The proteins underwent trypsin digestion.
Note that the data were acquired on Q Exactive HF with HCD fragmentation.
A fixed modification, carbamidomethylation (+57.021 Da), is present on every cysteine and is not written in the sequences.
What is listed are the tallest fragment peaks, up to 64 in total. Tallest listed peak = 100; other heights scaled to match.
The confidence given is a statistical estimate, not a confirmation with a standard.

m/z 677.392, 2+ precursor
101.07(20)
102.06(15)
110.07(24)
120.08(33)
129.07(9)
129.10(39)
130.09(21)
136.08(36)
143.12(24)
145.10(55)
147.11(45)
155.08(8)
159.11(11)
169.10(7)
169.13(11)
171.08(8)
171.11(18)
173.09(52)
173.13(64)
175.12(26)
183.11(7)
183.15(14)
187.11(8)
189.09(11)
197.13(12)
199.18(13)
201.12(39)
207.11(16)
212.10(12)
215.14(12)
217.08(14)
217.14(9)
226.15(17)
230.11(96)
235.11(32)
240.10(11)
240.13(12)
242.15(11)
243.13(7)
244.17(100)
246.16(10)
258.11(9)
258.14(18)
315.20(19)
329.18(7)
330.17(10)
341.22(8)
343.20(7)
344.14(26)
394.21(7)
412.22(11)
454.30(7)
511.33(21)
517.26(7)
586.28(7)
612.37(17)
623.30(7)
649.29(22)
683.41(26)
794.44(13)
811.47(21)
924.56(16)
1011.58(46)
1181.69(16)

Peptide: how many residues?
Residue count: 14.

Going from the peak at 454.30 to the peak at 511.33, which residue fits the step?
A gap of 57.03 fits glycine (G), residue mass 57.02.

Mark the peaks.
101.07 imm(Q) | 129.07 int. AG | 129.10 y1-H2O | 130.09 y1-NH3 | 143.12 int. GL-CO | 145.10 a2 | 147.11 y1 | 155.08 b2-H2O | 171.11 int. GL | 173.09 b2 | 173.13 int. LS-CO | 183.11 int. LS-H2O | 201.12 int. LS | 212.10 b3-H2O | 226.15 y2-H2O | 230.11 b3 | 240.13 int. GLS-H2O | 242.15 int. LQ | 244.17 y2 | 258.14 int. GLS | 315.20 a4 | 329.18 int. SLQ | 343.20 b4 | 412.22 b5-H2O | 454.30 y4 | 511.33 y5 | 612.37 y6 | 683.41 y7 | 794.44 y8-NH3 | 811.47 y8 | 924.56 y9 | 1011.58 y10 | 1181.69 y12

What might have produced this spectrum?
{"TAGLSLQATGPIPK": "99%"}

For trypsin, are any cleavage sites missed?
No missed sites.